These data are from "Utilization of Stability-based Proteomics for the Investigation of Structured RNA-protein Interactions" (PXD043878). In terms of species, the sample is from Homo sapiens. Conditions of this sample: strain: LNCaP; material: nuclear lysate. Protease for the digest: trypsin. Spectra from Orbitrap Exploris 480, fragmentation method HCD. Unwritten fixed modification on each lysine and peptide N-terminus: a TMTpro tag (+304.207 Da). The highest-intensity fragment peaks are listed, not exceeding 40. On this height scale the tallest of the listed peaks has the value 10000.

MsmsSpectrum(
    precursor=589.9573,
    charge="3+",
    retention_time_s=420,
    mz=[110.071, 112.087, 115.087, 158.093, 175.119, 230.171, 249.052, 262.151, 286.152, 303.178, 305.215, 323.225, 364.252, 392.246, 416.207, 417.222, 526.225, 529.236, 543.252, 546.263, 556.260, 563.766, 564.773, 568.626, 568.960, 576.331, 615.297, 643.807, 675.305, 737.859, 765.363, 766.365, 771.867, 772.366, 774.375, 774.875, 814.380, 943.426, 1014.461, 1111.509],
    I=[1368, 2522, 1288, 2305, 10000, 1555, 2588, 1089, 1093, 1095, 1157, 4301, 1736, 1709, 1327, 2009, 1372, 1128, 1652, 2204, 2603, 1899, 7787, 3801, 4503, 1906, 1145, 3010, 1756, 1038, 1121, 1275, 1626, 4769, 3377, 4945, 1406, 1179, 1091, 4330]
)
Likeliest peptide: SM[+15.9949]TPAEREENQR 0.99
Mods: oxidation on M2; Monoisotopic mass: 1766.8542 Da; Share of listed intensity explained: 61%; Bonds covered: 9 of 11; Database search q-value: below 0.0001; Source protein: Nucleosome-remodeling factor subunit BPTF (BPTF, Q12830); Protein positions: 2682-2693; Observed mass: 1766.850 Da; Order not shown by the fragments: P4-E6
Interpreted peaks: 175.119 [y1], 564.773 [y9 2+], 568.960 [prec-CH4SO 3+ isotope], 1111.509 [y9-NH3], 568.626 [prec-CH4SO 3+], 556.260 [y9-NH3 2+], 112.087 [Imm-R-NH3], 158.093 [y1-NH3], 546.263 [y4], 417.222 [y3], 576.331 [b3-CH4SO], 675.305 [y5], 364.252 [a1], 392.246 [b1], 814.380 [y6-NH3], 416.207 [y6 2+], 943.426 [y7-NH3], 305.215 [tag ion], 615.297 [y10 2+], 529.236 [y4-NH3], 303.178 [y2], 286.152 [y2-NH3], 1014.461 [y8-NH3]